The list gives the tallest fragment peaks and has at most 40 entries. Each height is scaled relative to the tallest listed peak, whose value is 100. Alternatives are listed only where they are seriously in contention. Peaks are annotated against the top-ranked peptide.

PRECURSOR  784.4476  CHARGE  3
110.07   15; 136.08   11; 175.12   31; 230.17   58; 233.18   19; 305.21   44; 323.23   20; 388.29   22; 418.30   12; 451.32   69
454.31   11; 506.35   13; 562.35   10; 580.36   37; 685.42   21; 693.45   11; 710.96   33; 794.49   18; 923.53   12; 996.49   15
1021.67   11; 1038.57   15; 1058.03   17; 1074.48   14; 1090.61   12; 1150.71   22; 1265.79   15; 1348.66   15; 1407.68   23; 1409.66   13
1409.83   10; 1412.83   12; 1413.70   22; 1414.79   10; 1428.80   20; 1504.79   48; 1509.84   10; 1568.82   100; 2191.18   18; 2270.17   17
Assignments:
451.32: y1 +K(+304.21)
580.36: y2 +E
693.45: y3 +L
794.49: y4 +T
923.53: y5 +E
1038.57: y6 +D
454.31: b3^2 +(+304.21)-K(+304.21)AV
1021.67: b4 +N
1150.71: b5 +E
1428.80: b7 +YD
562.35: y2-H2O
136.08: imm Y
305.21: tag ion
Proposed peptide: (+304.21)-K(+304.21)AVNEYDETLEK(+304.21)
Certainty: 0.99
PTMs: a TMTpro tag on the N-terminus, a TMTpro tag on K1 and a TMTpro tag on K12
Elemental formula: C86[13C]21H174N18[15N]6O33
Calculated mass: 2350.3202 Da
Matched intensity: 32%
Residues the ladder does not order: K1-V3

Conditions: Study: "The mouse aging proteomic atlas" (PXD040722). Sample: Mus musculus. Protein cleavage by trypsin. The peptides were measured on Orbitrap Fusion Lumos.